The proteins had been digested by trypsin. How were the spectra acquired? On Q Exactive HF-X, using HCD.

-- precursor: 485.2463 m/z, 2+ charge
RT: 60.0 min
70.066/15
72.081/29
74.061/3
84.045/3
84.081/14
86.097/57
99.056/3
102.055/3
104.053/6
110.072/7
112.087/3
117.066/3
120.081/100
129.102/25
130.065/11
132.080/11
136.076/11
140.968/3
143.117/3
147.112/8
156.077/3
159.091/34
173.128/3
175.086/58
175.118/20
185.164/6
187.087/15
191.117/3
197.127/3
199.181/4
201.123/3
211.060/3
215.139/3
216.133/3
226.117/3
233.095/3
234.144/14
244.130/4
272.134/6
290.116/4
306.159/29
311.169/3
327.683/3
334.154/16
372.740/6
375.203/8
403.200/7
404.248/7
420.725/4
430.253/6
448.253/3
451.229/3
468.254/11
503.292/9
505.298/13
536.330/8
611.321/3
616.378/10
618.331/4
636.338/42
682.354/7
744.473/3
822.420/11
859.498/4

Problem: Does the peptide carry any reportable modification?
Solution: No, there is none to report.

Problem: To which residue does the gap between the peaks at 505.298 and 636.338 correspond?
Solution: The interval measures 131.040 and matches methionine (M), residue mass 131.040.

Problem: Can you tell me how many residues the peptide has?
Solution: The peptide has 8 residues.

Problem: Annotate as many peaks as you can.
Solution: [(120.081, "imm. F"), (86.097, "imm. L/I"), (636.338, "y6"), (159.091, "imm. W"), (306.159, "a2"), (129.102, "y1-H2O"), (334.154, "b2"), (234.144, "y2"), (84.081, "imm. K-NH3"), (505.298, "y5"), (822.420, "y7"), (147.112, "y1"), (403.200, "y7-NH3++"), (404.248, "y4"), (104.053, "imm. M"), (618.331, "y6-H2O"), (290.116, "int(MTG)"), (74.061, "imm. T"), (173.128, "int(LS-CO)"), (216.133, "y2-H2O"), (201.123, "int(LS)"), (233.095, "int(MT)")]

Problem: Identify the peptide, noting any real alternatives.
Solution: FWMTGLSK
Conf.: very high, 99%

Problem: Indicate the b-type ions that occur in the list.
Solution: b2.